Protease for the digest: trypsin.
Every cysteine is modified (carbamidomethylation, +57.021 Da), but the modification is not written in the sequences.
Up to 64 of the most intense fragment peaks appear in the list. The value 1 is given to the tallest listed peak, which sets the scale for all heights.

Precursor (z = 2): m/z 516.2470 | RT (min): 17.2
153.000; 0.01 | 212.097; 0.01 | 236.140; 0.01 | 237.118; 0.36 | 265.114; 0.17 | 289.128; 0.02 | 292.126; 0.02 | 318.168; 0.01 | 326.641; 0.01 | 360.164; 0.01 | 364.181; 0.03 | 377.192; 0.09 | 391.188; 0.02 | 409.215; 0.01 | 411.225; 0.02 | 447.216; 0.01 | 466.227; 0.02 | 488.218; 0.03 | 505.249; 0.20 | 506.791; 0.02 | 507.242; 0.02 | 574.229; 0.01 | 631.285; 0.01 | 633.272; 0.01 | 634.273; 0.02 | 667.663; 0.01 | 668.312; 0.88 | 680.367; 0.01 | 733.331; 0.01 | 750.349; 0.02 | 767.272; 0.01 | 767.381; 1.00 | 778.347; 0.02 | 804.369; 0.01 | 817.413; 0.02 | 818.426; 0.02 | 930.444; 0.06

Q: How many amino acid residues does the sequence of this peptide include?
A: 8 residues.

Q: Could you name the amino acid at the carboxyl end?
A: Arginine [R].

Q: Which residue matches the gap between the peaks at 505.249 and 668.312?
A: Delta = 163.063; match: tyrosine (Y) (residue mass 163.063).

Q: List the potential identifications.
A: TYVYQAMR
Match probability: 99%

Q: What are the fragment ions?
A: 237.118 a2, 265.114 b2, 289.128 y2-17, 292.126 int(YQ), 360.164 y3-17, 364.181 b3, 377.192 y3, 488.218 y4-17, 505.249 y4, 507.242 precursor-18^2, 668.312 y5, 750.349 y6-17, 767.381 y6, 930.444 y7

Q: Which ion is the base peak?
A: m/z: 767.381 | Ion: y6 | Description: the last 6 residues (VYQAMR), charge 1+